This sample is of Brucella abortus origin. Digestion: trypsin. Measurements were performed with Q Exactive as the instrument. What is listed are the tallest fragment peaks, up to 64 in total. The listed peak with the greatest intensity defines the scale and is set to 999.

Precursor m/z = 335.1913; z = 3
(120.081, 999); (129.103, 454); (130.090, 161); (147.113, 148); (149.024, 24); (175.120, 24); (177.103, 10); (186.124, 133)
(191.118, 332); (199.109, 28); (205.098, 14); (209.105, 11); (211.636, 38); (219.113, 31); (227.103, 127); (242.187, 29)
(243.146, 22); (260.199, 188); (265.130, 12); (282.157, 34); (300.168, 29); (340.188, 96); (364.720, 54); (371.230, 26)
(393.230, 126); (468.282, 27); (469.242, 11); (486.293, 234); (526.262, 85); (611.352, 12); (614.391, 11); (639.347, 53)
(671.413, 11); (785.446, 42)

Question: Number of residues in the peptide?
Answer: Length: 10 residues.

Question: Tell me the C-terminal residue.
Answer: Lysine, symbol K.

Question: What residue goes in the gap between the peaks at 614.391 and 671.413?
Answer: gap=57.022; residue=glycine (G); residue mass=57.021

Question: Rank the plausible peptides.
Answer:
- AFGGGKPELK: high, 99%

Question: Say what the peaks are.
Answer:
imm(F) 120.081
y1-H2O 129.103
y1 147.113
internal-FG-CO 177.103
internal-GK 186.124
a2 191.118
internal-PE-CO 199.109
internal-FG 205.098
b2 219.113
internal-PE 227.103
y2-H2O 242.187
internal-GGK 243.146
y2 260.199
internal-GGGK 300.168
internal-PEL 340.188
y7++ 364.720
y3-H2O 371.230
y8++ 393.230
y4-H2O 468.282
y4 486.293
y5 614.391
y6 671.413
y8 785.446

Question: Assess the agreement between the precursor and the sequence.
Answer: The error is +2.2 ppm relative to the theoretical m/z of 335.1906.

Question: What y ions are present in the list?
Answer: y1, y2, y4, y5, y6, y7 and y8.

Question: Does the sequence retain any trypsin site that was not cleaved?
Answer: None present.

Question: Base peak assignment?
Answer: m/z 120.081 = imm(F); the immonium ion of phenylalanine.